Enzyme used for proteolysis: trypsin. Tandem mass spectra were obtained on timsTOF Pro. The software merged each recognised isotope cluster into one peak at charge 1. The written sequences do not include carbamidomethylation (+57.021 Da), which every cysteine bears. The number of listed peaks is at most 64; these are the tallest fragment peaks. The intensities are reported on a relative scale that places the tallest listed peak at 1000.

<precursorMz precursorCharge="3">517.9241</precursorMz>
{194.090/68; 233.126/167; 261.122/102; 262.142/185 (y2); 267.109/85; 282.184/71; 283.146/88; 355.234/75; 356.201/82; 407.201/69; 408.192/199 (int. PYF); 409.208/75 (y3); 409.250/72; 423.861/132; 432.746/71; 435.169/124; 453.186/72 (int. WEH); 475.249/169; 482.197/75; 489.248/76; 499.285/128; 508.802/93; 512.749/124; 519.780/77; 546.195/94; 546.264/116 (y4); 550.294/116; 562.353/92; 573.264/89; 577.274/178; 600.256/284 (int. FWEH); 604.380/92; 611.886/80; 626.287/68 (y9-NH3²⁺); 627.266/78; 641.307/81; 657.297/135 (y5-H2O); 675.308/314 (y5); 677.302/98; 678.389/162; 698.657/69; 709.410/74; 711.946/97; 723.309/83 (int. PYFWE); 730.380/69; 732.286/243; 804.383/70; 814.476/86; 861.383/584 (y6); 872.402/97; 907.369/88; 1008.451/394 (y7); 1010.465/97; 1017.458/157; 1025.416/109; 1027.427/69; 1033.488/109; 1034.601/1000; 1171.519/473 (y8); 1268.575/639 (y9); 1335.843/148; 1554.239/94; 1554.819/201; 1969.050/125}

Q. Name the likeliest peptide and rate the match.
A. {"VALPYFWEHFDK": "confident"}

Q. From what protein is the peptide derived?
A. Elongation factor 1-gamma (Eef1g, Q9D8N0), residues 305 to 316.

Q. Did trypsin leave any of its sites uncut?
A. Missed cleavages: none.

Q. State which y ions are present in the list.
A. y2, y3, y4, y5, y6, y7, y8 and y9.